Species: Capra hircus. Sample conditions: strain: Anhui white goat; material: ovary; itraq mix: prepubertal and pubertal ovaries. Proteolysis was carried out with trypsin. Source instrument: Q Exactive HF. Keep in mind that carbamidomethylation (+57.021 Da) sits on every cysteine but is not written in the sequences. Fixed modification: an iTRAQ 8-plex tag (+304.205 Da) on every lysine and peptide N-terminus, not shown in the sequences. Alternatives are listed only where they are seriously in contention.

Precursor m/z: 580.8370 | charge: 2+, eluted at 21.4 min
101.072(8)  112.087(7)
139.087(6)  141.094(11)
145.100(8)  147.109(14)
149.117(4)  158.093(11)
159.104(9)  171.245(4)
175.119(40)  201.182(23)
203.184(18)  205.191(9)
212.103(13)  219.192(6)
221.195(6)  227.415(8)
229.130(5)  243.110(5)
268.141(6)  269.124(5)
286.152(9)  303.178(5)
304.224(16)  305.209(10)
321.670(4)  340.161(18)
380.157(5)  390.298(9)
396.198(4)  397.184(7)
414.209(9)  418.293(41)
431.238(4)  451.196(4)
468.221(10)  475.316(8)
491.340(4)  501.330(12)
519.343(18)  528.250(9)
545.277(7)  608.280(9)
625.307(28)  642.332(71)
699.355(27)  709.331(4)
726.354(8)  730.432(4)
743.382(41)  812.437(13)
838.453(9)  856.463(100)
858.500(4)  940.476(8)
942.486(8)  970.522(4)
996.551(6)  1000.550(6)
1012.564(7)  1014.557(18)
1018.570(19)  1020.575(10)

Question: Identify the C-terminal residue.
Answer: Arginine (R).

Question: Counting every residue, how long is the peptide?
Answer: 7 residues in total.

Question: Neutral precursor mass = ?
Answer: 1159.659 Da, from (m/z − 1.00728) × 2.

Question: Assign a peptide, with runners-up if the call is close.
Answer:
  LTPNQQR (prob. 0.99)

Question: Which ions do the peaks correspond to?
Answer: 101.072: immonium Q, 112.087: immonium R-17, 158.093: y1-17, 175.119: y1, 212.103: int. PN, 243.110: int. NQ, 286.152: y2-17, 303.178: y2, 321.670: y5^2, 340.161: int. PNQ, 390.298: a1, 414.209: y3-17, 418.293: b1, 431.238: y3, 468.221: int. PNQQ, 501.330: b2-18, 519.343: b2, 528.250: y4-17, 545.277: y4, 625.307: y5-17, 642.332: y5, 726.354: y6-17, 730.432: b4, 743.382: y6, 858.500: b5

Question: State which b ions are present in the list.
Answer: b1, b2, b4 and b5.

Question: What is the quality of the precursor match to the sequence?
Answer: The m/z should be 580.8381 in theory, so the error is -1.9 ppm.